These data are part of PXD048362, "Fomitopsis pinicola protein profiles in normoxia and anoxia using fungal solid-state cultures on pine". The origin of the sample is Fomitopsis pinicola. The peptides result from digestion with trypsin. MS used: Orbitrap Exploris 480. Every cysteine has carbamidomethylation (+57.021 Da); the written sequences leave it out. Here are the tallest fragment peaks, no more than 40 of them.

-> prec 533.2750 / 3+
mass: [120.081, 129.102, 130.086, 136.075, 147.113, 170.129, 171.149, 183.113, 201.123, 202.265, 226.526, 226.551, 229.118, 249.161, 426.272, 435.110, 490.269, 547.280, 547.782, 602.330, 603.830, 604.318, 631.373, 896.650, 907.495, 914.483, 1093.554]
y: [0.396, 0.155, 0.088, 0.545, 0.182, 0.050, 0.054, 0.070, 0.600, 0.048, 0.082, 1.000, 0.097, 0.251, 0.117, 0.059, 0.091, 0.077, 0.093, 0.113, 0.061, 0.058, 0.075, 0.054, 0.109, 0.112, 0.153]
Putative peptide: DLYIGEFEKDGALK
Assignment confidence: 0.90
Not ruled out: none
Modifications: none
Formula: C73H112N16O24
Theoretical neutral mass: 1596.8035 Da
Bonds covered: 6 of 13
Observed mass: 1596.803 Da
Peak annotations:
* 120.081 = immonium F
* 129.102 = y1-H2O
* 130.086 = y1-NH3
* 136.075 = immonium Y
* 147.113 = y1
* 201.123 = a2
* 229.118 = b2
* 547.280 = y10²⁺
* 547.782 = y10²⁺ M+1
* 603.830 = y11²⁺
* 631.373 = y6
* 907.495 = y8
* 1093.554 = y10